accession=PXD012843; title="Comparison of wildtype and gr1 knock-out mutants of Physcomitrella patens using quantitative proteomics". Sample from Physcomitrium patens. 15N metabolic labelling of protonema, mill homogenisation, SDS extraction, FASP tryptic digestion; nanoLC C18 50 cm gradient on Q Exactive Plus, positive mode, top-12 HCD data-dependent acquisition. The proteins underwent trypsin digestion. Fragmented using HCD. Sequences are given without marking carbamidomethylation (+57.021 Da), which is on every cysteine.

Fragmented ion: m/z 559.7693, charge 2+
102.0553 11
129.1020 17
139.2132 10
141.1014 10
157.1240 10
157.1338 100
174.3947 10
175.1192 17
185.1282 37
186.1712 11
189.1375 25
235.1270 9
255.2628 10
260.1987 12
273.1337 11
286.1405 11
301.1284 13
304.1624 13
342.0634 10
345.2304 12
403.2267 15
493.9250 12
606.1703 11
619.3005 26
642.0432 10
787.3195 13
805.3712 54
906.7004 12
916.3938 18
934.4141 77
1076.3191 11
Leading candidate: AIEGESEVER
ID confidence: high, 99%
Mods: none
Chemical formula: C45H75N13O20
Theoretical neutral mass: 1117.5251 Da
Precursor mass error: -1.0 ppm
Matched intensity: 59%
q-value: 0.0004
Taxon: Physcomitrium patens
Measured neutral mass: 1117.524 Da
Assigned peaks: 102.06 is immonium E; 157.13 is a2; 175.12 is y1; 185.13 is b2; 304.16 is y2; 403.23 is y3; 619.30 is y5; 805.37 is y7; 916.39 is y8-18; 934.41 is y8